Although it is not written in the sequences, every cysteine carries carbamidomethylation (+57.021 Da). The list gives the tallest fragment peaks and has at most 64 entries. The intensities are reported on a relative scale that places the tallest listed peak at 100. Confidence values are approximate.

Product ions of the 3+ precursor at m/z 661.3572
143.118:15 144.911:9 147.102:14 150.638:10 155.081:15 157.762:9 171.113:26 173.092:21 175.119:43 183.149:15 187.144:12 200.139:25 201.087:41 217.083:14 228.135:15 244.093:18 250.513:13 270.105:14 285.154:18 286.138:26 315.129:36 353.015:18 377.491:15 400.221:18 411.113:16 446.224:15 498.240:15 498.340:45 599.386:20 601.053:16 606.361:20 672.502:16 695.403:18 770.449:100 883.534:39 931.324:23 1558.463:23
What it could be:
1. AENIVDGIEGTIGNTPLIR	0.90
Monoisotopic mass: 1981.0480 Da
Cleavages seen: 7 of 18
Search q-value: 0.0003
From protein: Cysteine synthase 2 (MMYC01_204270, A0A175W5C1)
Organism: Madurella mycetomatis
Measured neutral mass: 1981.050 Da
Residues the ladder does not order: A1-E2, I4-T11, G13-N14, P16-I18
Fragment assignments:
143.118 int GI-CO
171.113 int GI
173.092 a2
175.119 y1
200.139 int NI-CO
201.087 b2
228.135 int NI
244.093 int EN
285.154 int IGN
286.138 int DGI
315.129 b3
498.340 y4
599.386 y5
770.449 y7
883.534 y8

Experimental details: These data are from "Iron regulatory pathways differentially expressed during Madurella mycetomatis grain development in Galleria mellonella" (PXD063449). Organism of origin: Madurella mycetomatis. Experimental condition: strain: MM55; material: mycelia; treatment: iron limitation; time: 7 days; medium: iron-deplete yeast nitrogen base with glucose and glutamine, pH 6.5; extract: SDS lysate, FASP tryptic digest. The protease used was trypsin. Mass spectrometer: Q Exactive. Fragmentation method: HCD.